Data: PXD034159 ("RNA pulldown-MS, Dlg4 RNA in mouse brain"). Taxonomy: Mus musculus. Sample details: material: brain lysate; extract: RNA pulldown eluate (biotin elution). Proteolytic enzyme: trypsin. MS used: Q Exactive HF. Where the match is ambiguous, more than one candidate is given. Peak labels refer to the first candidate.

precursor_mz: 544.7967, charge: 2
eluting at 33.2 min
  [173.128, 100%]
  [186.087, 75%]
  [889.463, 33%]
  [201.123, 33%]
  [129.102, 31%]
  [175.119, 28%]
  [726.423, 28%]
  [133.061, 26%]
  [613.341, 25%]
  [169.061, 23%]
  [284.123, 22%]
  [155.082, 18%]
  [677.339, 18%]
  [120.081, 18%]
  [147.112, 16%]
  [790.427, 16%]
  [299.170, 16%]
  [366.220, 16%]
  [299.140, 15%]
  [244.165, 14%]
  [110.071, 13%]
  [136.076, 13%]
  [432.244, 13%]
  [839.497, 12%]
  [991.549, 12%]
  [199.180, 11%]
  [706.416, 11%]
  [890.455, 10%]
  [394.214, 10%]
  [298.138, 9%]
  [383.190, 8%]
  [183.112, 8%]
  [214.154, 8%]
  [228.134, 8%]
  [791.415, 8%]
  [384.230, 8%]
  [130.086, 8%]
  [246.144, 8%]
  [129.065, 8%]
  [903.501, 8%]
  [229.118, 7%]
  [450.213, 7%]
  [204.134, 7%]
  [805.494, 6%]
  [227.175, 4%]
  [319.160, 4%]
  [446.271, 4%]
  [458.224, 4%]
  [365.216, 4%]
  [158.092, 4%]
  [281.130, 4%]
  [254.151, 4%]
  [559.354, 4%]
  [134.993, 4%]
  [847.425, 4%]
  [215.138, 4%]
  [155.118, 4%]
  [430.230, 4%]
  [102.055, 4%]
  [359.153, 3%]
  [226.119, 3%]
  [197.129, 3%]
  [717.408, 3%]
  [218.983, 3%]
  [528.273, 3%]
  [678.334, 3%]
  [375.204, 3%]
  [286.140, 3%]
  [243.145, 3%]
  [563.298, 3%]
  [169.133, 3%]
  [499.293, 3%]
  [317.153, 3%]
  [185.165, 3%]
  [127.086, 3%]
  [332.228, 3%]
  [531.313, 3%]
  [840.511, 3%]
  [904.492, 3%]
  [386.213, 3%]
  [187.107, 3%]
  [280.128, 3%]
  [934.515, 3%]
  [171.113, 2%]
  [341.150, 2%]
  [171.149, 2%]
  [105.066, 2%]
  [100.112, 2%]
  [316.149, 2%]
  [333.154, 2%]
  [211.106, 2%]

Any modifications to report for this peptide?
Yes. Present: oxidation on M8.

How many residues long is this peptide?
Length: 9 residues.

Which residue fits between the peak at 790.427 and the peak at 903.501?
The match is leucine or isoleucine (L/I): gap 113.074, residue mass 113.084.

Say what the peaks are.
- 158.092: a2+
- 169.061: b2-NH3+
- 175.119: y1+
- 186.087: b2+
- 299.170: b3+
- 386.213: y3-CH4SO+
- 450.213: y3+
- 563.298: y4+
- 613.341: y5-CH4SO+
- 677.339: y5+
- 726.423: y6-CH4SO+
- 790.427: y6+
- 903.501: y7+

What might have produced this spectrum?
GQILNIQM(ox)R
Assignment confidence: high, 99%

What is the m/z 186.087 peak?
m/z 186.087, ion b2+, the first 2 residues (GQ), charge 1+.